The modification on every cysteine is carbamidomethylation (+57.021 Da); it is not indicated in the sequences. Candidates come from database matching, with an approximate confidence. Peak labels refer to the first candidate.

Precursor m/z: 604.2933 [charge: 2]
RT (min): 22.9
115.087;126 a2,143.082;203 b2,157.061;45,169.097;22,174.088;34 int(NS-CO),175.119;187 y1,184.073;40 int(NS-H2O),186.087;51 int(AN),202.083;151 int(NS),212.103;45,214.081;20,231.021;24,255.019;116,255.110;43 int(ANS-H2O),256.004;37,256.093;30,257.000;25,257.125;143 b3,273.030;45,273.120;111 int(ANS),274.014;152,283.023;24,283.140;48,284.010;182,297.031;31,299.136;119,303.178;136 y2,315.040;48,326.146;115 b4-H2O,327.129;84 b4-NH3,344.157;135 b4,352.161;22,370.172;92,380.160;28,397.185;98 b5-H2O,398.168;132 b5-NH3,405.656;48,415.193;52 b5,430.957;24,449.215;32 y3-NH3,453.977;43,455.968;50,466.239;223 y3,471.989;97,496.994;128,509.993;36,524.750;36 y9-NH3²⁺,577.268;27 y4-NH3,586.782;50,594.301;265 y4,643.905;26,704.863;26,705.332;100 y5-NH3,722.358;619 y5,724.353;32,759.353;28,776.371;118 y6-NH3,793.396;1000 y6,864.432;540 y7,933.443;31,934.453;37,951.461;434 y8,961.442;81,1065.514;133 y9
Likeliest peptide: AANSAAQQYQR - 0.99
PTMs: none
Calculated monoisotopic mass: 1206.5741 Da
Precursor mass error: -1.7 ppm
Intensity explained: 74%
Bonds covered: 9 of 10
Protein's organism: Homo sapiens
Residues the ladder does not order: none

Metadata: The sample was sourced from Homo sapiens. Spectra were acquired by HCD fragmentation.